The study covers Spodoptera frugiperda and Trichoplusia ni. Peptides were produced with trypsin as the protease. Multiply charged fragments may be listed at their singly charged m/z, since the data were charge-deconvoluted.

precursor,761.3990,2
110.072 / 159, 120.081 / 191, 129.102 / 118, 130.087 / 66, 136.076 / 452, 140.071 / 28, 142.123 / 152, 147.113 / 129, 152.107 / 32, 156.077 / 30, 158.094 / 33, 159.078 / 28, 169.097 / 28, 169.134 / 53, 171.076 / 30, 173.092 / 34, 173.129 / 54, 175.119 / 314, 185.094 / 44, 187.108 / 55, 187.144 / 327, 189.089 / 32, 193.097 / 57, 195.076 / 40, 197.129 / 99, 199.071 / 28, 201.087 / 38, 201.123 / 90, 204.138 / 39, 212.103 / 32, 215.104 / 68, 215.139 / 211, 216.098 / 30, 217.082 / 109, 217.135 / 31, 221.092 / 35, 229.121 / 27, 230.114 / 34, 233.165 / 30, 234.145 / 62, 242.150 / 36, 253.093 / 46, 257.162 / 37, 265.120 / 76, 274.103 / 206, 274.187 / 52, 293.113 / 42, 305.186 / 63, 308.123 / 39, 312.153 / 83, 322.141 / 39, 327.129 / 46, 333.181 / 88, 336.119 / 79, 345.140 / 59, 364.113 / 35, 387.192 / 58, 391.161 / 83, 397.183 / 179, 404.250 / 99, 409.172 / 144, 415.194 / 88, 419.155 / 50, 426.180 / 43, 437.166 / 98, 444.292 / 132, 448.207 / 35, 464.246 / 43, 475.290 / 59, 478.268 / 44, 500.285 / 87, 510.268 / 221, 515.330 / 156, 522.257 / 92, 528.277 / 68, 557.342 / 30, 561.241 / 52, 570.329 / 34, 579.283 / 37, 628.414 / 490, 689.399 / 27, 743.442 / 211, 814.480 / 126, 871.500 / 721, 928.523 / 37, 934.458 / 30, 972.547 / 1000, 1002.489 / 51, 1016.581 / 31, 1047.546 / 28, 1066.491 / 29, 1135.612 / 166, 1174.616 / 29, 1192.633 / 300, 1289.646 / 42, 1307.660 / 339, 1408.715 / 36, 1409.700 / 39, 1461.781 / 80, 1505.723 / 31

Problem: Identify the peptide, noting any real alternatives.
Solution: ITDGYTGADLAGLVR (99%)

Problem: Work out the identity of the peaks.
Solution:
136.08 immonium Y
158.09 y1-NH3
159.08 int(TG)
175.12 y1
187.14 a2
189.09 int(TD-CO)
193.10 int(GY-CO)
197.13 b2-H2O
199.07 int(TD-H2O)
212.10 int(TGA-H2O)
215.14 b2
217.08 int(TD)
221.09 int(GY)
230.11 int(TGA)
242.15 int(LAG)
257.16 y2-NH3
265.12 int(YT)
274.10 int(TDG)
274.19 y2
312.15 b3-H2O
322.14 int(GYT)
336.12 int(DGY)
345.14 int(TGAD)
387.19 b4
437.17 int(TDGY)
444.29 y4
478.27 y10-NH3^2
515.33 y5
628.41 y6
743.44 y7
814.48 y8
871.50 y9
972.55 y10
1135.61 y11
1174.62 y12-H2O
1192.63 y12
1289.65 y13-H2O
1307.66 y13
1408.72 y14

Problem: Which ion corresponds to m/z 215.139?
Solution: The signal at m/z 215.139 is annotated b2: the first 2 residues (IT), charge 1+.

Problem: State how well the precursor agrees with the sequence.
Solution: The calculated m/z equals 761.3990; accordingly, the error equals 0.0 ppm.

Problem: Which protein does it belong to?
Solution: Nuclear valosin-containing protein-like (LOC118267430, A0A2H1WAY0, Spodoptera frugiperda), residues 774 to 788.

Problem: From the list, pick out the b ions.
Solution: b2 and b4.